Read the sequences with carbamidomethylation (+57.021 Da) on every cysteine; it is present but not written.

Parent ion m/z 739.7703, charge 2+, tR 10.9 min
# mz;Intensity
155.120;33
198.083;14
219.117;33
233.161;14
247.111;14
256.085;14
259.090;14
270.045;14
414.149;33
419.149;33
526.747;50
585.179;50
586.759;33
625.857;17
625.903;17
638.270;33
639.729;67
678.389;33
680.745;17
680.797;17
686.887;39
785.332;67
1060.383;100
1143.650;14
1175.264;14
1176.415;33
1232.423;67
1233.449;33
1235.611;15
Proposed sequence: M[Oxidation]VGDCDFESCSR
Reliability: good
Elemental formula: C56H87N17O24S3 | Theoretical neutral mass: 1477.5272 Da | Precursor mass error: -0.8 ppm | Intensity explained: 30% | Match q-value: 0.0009 | Precursor neutral mass: 1477.526 Da
Explained peaks:
785.332  y6
1060.383  y8
1232.423  y10
247.111  b2
219.117  a2

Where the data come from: Experimental condition: organism: Schwanniomyces etchellsii; strain: CECT 11406; material: yeast cells. Enzyme: trypsin. The instrument in this experiment was TripleTOF 6600+.